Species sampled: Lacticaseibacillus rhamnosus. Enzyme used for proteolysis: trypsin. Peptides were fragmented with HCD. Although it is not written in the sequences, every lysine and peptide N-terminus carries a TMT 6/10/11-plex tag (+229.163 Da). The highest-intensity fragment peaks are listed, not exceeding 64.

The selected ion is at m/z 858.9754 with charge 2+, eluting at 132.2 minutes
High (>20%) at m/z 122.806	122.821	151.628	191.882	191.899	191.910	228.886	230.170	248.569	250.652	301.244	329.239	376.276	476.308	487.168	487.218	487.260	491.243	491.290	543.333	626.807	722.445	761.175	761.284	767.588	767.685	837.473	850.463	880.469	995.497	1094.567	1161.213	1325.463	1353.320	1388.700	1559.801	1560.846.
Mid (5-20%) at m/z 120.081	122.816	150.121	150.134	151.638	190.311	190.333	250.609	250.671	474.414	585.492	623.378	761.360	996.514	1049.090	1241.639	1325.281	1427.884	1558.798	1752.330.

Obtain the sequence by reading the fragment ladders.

The precursor, m/z 858.9754 with charge state 2+, has neutral mass 1715.936 Da.

y series read C-terminus first; origin at water plus a proton (19.018):
y1 376.276: +357.258 = K(+229.16)
y ion 880.469: +504.193 = an unread stretch
y ion 995.497: +115.028 = D
y ion 1094.567: +99.070 = V
y ion 1241.639: +147.072 = F
y ion 1388.700: +147.061 = F
Last y -> MH+ (whole peptide): 328.24 = V with the terminal +229.16

b series (read from the N-terminus; start 1.007, a proton):
b1 329.239: +328.232 = V with the terminal +229.16
b2 476.308: +147.069 = F
b3 623.378: +147.070 = F
b4 722.445: +99.067 = V
b5 837.473: +115.028 = D

Putting the steps together: VFFVD<504.193>K. This is not a full sequence.

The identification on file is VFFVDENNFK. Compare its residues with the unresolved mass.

ENNF weighs 504.197, for the gap of 504.193.
Its calculated mass is 1715.929 Da, and the precursor gives 1715.936.

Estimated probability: 99%
Identified fragments: intact tag = 230.170 | b1+ = 329.239 | b2+ = 476.308 | a1+ = 301.244 | y9+ = 1388.700 | y7+ = 1094.567 | precursor-NH3++ = 850.463 | b5+ = 837.473 | y5+ = 880.469 | b4+ = 722.445 | y6+ = 995.497 | y1+ = 376.276 | y8+ = 1241.639 | b3+ = 623.378 | imm F = 120.081